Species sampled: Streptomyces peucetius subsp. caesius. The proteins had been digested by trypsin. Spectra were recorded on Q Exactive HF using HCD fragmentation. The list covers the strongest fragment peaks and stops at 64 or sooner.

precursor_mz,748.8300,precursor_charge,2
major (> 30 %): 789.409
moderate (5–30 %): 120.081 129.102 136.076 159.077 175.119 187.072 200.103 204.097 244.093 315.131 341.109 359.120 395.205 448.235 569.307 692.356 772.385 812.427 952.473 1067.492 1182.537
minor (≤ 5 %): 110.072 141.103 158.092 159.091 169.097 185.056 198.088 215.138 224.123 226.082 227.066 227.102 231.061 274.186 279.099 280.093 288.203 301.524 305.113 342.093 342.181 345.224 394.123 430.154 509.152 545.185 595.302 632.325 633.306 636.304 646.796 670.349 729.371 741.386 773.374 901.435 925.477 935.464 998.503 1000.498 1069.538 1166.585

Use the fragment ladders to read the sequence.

Since the precursor at m/z 748.8300 has charge 2+, its neutral mass is 1495.645 Da.

y-ion ladder, read starting at the C-terminus, from H2O plus a proton (19.018):
y1 175.119: +156.101 = R
y2 288.203: +113.084 = L/I
y3 448.235: +160.032 = C(+57.02)
y4 595.302: +147.067 = F
y5 692.356: +97.054 = P
y6 789.409: +97.053 = P
y7 952.473: +163.064 = Y
y8 1067.492: +115.019 = D
y9 1182.537: +115.045 = D
From the final y ion to the whole peptide (MH+): 314.12 = an unread stretch

b series (read from the N-terminus; start 1.007, a proton):
b ion 187.072: +186.065 = a gap that may be W, or A + D, or E + G (this step gives no order)
b ion 315.131: +128.059 = Q
b ion 430.154: +115.023 = D
b ion 545.185: +115.031 = D

The steps fix <gap 186.065>QDDYPPFC[+57.0215]LR, where a mass stands for residues that they leave open. Read L as L or I.

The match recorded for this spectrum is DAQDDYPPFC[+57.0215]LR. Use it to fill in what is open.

Gap 186.065 -> DA (186.064)
Total: 1495.640 Da calculated, 1495.645 Da from the precursor.

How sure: almost certain, 99%
Fragment assignments:
120.081: Imm-F
136.076: Imm-Y
158.092: y1-17
159.077: a2
175.119: y1
187.072: b2
200.103: int(AQ)
231.061: int(DD)
244.093: int(QD)
279.099: int(DY)
288.203: y2
315.131: b3
342.181: int(PPF)
359.120: int(QDD)
394.123: int(DDY)
395.205: y6^2
430.154: b4
448.235: y3
545.185: b5
595.302: y4
646.796: y10-18^2
692.356: y5
772.385: y6-17
789.409: y6
952.473: y7
1067.492: y8
1182.537: y9